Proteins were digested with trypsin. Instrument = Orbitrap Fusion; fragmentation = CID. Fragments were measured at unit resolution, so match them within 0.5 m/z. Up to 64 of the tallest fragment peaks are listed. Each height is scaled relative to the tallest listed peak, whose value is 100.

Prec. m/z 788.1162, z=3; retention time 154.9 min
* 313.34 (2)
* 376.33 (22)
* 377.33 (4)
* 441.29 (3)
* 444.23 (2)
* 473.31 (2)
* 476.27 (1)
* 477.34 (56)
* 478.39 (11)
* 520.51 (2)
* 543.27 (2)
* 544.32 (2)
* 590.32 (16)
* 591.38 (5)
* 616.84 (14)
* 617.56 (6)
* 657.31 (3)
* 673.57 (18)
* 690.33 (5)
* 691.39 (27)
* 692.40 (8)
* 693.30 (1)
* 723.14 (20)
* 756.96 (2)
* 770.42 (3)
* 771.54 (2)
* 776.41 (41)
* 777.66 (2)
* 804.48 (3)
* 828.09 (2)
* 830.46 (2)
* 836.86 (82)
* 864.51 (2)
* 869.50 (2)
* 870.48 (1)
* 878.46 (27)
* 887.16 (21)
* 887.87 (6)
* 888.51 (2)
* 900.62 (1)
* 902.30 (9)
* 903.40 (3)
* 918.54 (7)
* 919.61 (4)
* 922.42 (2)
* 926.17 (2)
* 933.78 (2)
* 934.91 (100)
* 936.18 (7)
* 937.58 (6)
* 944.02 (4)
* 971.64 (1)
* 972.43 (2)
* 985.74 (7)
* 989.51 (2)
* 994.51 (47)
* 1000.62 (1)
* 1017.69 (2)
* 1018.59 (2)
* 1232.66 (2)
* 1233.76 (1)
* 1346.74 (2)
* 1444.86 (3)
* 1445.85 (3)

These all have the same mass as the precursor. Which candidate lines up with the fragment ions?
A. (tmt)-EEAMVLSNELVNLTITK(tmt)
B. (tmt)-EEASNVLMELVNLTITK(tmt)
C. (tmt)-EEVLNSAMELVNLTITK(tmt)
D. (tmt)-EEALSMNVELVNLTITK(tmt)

Best fit: A

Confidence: 99%
Peak assignments: 934.91: b15-H2O(2+) or b15-NH3(2+), 836.86: y13(2+) or b13(2+), 477.34: y2, 994.51: b16(2+), 878.46: b14-H2O(2+) or b14-NH3(2+), 691.39: y4, 376.33: y1, 887.16: b14(2+), 723.14: b11(2+), 673.57: b10(2+), 590.32: y3, 616.84: b9(2+), 478.39: y2 isotope, 902.30: y14(2+) or b6, 692.40: y4 isotope, 918.54: y6, 690.33: b4, 591.38: y3 isotope, 377.33: y1 isotope, 919.61: y6 isotope, 804.48: y5, 1444.86: b11, 1445.85: b11 isotope, 989.51: b7, 1232.66: b9, 543.27: b8-H2O(2+), 1017.69: y7, 1018.59: y7 isotope, 1233.76: b9 isotope